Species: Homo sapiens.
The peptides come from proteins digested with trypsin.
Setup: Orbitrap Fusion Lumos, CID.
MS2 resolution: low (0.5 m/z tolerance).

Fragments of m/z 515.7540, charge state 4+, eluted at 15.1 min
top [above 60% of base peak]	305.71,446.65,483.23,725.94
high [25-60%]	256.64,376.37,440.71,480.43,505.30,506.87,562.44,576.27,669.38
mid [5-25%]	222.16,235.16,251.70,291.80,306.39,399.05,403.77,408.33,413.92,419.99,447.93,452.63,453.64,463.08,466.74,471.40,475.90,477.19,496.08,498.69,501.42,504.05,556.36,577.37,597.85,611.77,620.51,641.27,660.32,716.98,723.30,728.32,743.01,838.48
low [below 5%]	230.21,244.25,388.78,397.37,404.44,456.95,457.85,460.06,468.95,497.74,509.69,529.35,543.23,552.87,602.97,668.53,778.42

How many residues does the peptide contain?
Residue count: 13.

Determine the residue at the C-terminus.
Lysine (K).

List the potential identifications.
{"(+229.16)-GRS(+79.97)PSQYHDFAEK(+229.16)": "95%"}

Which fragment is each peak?
b2(2+) 222.16; b3-H3PO4(2+) 256.64; y1 376.37; b8(3+) 408.33; b9(3+) 446.65; b10-H3PO4(3+) 463.08; y2 505.30; b7(2+) 543.23; b12(3+) 562.44; y3 576.27; y3+i 577.37; b8(2+) 611.77; b9-H3PO4(2+) 620.51; b9(2+) 669.38; y10-H2O(2+) 716.98; y4 723.30; y10(2+) 725.94; b10(2+) 743.01; b11(2+) 778.42

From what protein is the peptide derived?
Transcription factor 20 (TCF20, Q9UGU0), residues 1003 to 1015.

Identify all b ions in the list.
b2, b7, b8, b9, b10, b11 and b12.